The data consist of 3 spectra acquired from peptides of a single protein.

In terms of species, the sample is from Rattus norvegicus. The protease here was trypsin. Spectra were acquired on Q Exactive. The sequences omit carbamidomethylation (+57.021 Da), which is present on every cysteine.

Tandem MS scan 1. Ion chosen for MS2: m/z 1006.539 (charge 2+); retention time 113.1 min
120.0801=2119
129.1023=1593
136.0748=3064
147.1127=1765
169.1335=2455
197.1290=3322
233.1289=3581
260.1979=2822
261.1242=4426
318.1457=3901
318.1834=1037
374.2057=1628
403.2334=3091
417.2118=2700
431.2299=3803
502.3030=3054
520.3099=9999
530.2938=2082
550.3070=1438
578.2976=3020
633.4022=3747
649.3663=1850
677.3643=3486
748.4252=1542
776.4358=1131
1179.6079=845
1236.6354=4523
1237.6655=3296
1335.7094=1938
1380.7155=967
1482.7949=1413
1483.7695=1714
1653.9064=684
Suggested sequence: VPYGLFVGSSGSLDLPYLK (confident, 99%)
Assigned peaks: 120.0801 -> imm F; 129.1023 -> y1-H2O; 136.0748 -> imm Y; 147.1127 -> y1; 169.1335 -> a2; 197.1290 -> b2; 233.1289 -> internal PY-CO; 260.1979 -> y2; 261.1242 -> internal PY; 318.1457 -> internal PYG; 318.1834 -> internal GLF; 374.2057 -> internal LPY; 417.2118 -> b4; 431.2299 -> internal PYGL; 502.3030 -> y4-H2O; 520.3099 -> y4; 530.2938 -> b5; 578.2976 -> internal PYGLF; 633.4022 -> y5; 649.3663 -> a6; 677.3643 -> b6; 748.4252 -> y6; 776.4358 -> b7; 1179.6079 -> y11; 1236.6354 -> y12; 1335.7094 -> y13; 1482.7949 -> y14

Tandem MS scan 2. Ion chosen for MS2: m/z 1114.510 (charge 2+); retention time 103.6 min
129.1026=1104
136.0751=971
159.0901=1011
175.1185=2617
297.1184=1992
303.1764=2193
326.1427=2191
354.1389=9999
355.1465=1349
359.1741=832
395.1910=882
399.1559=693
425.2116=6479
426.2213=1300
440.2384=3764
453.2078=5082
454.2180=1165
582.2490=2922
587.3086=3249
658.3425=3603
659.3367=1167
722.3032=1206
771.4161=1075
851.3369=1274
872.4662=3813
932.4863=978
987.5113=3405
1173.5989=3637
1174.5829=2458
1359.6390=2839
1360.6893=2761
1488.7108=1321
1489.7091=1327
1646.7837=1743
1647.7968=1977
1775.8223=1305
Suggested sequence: [Gln->pyro-Glu]-QGAGGVEGTEWWDTLAFHQR (confident, 99%)
Assigned peaks: 159.0901 -> imm W; 175.1185 -> y1; 297.1184 -> b4; 303.1764 -> y2; 326.1427 -> a5; 354.1389 -> b5; 425.2116 -> a6; 440.2384 -> y3; 453.2078 -> b6; 582.2490 -> b7; 587.3086 -> y4; 658.3425 -> y5; 722.3032 -> b9-H2O; 771.4161 -> y6; 851.3369 -> b10-H2O; 872.4662 -> y7; 987.5113 -> y8; 1173.5989 -> y9; 1359.6390 -> y10; 1488.7108 -> y11; 1489.7091 -> y11 M+1; 1646.7837 -> y13; 1647.7968 -> y13 M+1; 1775.8223 -> y14

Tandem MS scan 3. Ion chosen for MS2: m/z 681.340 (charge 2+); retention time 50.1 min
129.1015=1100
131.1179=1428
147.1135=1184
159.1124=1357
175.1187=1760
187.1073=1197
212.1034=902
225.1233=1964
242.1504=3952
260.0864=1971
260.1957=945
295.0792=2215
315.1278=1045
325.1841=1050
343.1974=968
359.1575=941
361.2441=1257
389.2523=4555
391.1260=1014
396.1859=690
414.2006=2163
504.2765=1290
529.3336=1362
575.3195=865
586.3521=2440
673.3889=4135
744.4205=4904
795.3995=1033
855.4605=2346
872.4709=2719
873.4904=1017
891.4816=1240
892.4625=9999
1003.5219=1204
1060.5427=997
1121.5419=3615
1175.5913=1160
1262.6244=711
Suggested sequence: VSDGMQASGPATLK (confident, 99%)
Assigned peaks: 129.1015 -> y1-H2O; 147.1135 -> y1; 159.1124 -> a2; 187.1073 -> b2; 260.0864 -> internal SDG; 260.1957 -> y2; 359.1575 -> b4; 361.2441 -> y3; 391.1260 -> internal SDGM; 529.3336 -> y5; 586.3521 -> y6; 673.3889 -> y7; 744.4205 -> y8; 855.4605 -> y9-NH3; 872.4709 -> y9; 1003.5219 -> y10; 1060.5427 -> y11; 1175.5913 -> y12; 1262.6244 -> y13

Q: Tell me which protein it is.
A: Chondroitin sulfate proteoglycan 4 (Cspg4, Q00657).